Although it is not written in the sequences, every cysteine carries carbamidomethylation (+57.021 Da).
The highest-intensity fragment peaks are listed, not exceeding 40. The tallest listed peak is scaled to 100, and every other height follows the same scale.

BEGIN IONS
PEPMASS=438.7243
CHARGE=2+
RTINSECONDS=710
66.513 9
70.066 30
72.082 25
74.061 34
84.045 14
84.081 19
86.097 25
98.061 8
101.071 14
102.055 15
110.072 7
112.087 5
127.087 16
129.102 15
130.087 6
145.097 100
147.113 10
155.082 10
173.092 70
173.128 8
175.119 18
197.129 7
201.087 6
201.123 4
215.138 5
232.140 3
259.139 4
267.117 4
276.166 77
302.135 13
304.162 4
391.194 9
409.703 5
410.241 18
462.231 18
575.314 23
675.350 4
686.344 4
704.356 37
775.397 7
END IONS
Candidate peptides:
1) TAELADTR (high, 99%)
Formula: C35H61N11O15 | Backbone bonds with an ion: 7 of 7 | From protein: Tetratricopeptide repeat protein (MXAN_3438, Q1D6T8) | Residues: 940-947 | Neutral mass: 875.434 Da | Residues the ladder does not order: none
What each peak is:
a2	145.097
y2	276.166
b2	173.092
y6	704.356
a1	74.061
imm L/I	86.097
y5	575.314
y1	175.119
y4	462.231
imm E	102.055
imm E-H2O	84.045
b3	302.135
b2-H2O	155.082
y3	391.194
y7	775.397
int AE	201.087
imm R-NH3	112.087
y6-H2O	686.344
y2-NH3	259.139

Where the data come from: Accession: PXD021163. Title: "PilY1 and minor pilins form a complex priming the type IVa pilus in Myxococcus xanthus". Source species: Myxococcus xanthus DK 1622. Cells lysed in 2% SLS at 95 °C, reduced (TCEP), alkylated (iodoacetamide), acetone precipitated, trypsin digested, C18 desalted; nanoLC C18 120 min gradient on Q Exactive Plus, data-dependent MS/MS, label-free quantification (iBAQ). Sample conditions: strain: DK1622 derivative. Cleaved with trypsin.